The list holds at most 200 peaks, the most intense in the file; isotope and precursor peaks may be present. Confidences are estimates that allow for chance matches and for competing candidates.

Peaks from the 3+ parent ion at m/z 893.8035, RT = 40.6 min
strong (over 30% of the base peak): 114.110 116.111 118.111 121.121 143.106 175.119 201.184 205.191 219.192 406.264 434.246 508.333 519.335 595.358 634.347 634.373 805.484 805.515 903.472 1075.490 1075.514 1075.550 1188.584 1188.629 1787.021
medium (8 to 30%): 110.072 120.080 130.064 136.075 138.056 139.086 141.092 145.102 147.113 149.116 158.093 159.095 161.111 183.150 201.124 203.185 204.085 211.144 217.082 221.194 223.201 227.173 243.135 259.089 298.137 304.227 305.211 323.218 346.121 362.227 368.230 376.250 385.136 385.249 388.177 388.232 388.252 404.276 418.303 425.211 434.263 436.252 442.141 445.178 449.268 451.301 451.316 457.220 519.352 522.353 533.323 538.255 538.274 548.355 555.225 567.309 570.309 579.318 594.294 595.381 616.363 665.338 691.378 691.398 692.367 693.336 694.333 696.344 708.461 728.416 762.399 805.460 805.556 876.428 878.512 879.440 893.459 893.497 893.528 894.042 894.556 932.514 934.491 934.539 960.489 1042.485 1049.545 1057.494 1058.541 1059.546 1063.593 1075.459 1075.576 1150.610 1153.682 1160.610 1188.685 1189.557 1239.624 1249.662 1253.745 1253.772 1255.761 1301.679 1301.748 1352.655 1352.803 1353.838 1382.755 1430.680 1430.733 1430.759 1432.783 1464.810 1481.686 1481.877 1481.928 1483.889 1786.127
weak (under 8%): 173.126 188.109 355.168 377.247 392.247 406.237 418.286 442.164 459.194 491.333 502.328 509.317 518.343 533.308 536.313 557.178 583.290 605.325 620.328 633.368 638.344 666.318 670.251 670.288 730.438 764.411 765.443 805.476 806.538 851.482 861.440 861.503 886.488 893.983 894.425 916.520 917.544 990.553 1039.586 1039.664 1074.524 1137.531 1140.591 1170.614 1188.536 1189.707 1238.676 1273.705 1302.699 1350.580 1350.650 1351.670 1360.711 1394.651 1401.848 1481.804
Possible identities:
1. (itraq8)-TLDGPDGDLLEVSEEPLSGK(itraq8) (very strong)
PTMs: an iTRAQ 8-plex tag on the N-terminus and an iTRAQ 8-plex tag on K20
Chemical formula: C102[13C]14H191N27[15N]2O42
Calculated mass: 2678.4112 Da
Precursor error: -8.4 ppm
From protein: Raftlin, lipid raft linker 1 (RFTN1, A0ABI7YLI6)
Precursor neutral mass: 2678.389 Da
Order not fixed by the main ion series: P5-D6
What each peak is: 451.32 y_1 | 508.33 y_2 | 595.38 y_3 | 708.46 y_4 | 805.52 y_5 | 934.54 y_6 | 1063.59 y_7 | 1150.61 y_8 | 406.26 b_1 | 519.34 b_2 | 634.37 b_3 | 691.40 b_4 | 903.47 b_6 | 960.49 b_7 | 1075.51 b_8 | 1188.58 b_9 | 1301.68 b_10 | 1430.73 b_11 | 567.31 y_8-NH3^2+ | 1360.71 y_10-H2O | 616.36 b_3-H2O | 1057.49 b_8-H2O | 1170.61 b_9-H2O | 1160.61 a_9 | 346.12 int SEE | 385.14 int DGPD | 305.21 intact tag | 114.11 reporter ion | 116.11 reporter ion | 118.11 reporter ion | 121.12 reporter ion

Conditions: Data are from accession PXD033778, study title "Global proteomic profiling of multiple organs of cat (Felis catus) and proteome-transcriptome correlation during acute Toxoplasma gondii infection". The sample was sourced from Felis catus. Conditions of this sample: time: 7 days post-infection. Proteins were digested with trypsin. Mass spectrometer: TripleTOF 5600.